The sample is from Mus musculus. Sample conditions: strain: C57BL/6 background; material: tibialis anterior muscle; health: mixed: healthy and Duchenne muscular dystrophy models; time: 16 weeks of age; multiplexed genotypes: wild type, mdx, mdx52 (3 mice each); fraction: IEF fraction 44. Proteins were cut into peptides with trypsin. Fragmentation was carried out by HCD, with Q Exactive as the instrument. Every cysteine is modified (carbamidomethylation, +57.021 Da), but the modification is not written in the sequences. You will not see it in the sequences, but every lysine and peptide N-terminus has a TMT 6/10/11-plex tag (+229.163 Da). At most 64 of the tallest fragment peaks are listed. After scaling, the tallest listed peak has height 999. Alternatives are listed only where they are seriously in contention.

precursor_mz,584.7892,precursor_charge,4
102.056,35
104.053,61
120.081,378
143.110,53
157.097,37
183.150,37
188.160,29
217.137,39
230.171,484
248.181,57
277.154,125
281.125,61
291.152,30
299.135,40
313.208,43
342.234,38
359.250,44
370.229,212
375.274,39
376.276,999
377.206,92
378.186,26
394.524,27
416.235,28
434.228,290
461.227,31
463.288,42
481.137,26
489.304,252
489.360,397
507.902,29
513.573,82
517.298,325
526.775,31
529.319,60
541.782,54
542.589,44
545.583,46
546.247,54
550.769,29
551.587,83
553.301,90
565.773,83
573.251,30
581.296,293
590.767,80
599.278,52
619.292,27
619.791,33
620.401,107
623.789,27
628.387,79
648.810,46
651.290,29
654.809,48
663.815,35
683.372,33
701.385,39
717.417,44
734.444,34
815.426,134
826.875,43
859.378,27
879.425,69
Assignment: M(ox)GFPSNIVDSAAENMIK, carrying a calcium ion in place of two protons (+37.947 Da) at an undetermined site
Est. probability: 0.90
Identified fragments: 376.276 -> y1; 489.360 -> y2; 620.401 -> y3; 734.444 -> y4; 565.773 -> y8²⁺; 377.206 -> b1; 434.228 -> b2; 581.296 -> b3; 879.425 -> b6; 359.250 -> y1-NH3; 717.417 -> y4-NH3; 663.815 -> y10-H2O²⁺; 370.229 -> b2-CH4SO; 517.298 -> b3-CH4SO; 701.385 -> b5-CH4SO; 815.426 -> b6-CH4SO; 553.301 -> a3; 281.125 -> int(PSN-H2O); 299.135 -> int(PSN); 104.053 -> imm(M); 120.081 -> imm(F); 230.171 -> whole tag